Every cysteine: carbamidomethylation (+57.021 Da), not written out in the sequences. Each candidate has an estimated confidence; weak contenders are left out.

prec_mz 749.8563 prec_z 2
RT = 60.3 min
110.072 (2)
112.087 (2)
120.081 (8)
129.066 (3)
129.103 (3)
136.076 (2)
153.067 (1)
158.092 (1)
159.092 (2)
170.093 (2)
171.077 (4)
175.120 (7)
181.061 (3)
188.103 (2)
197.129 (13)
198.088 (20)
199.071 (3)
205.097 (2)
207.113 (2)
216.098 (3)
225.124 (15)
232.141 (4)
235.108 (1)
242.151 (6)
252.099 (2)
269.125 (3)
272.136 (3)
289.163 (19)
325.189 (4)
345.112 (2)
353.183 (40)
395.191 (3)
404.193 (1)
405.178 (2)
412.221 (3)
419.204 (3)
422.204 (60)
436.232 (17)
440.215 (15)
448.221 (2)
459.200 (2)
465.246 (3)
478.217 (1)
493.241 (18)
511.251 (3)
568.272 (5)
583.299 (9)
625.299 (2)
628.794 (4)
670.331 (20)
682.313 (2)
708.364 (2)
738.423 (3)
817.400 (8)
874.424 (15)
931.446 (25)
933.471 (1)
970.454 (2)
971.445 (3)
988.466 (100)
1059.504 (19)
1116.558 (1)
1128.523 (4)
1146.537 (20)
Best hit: [-17.0265]-QLQSAGGGFSFFGGR
Probability: 99%
Modifications: cyclisation to pyroglutamate on the N-terminus
Elemental formula: C68H95N19O20
Mass error: -1.4 ppm
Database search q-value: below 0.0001
From protein: Vesicular-fusion protein sec17 (FUG_LOCUS356266, A0A4U9F9Y6)
Position in protein: 102-116
Marked peaks: imm. R-NH3 (112.087); imm. F (120.081); internal-AG (129.066); y1-NH3 (158.092); y1 (175.120); internal-QS-CO (188.103); a2 (197.129); internal-QS-H2O (198.088); internal-GF (205.097); b2-H2O (207.113); internal-QS (216.098); b2 (225.124); y2 (232.141); internal-FS (235.108); internal-LQ (242.151); y3-NH3 (272.136); y3 (289.163); a3 (325.189); b3 (353.183); a4 (412.221); y4-NH3 (419.204); b4-H2O (422.204); y4 (436.232); b4 (440.215); b5-H2O (493.241); b5 (511.251); b6 (568.272); y5 (583.299); b7 (625.299); y13-H2O++ (628.794); y6 (670.331); b8 (682.313); y7 (817.400); y8 (874.424); y9 (931.446); y10-H2O (970.454); y10-NH3 (971.445); y10 (988.466); y11 (1059.504); y12-H2O (1128.523); y12 (1146.537)

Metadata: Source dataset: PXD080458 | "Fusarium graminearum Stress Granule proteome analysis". Source species: Fusarium graminearum. Experimental condition: extract: stress granule-enriched fraction. Proteins were subjected to digestion with trypsin. The measurements were made on Q Exactive.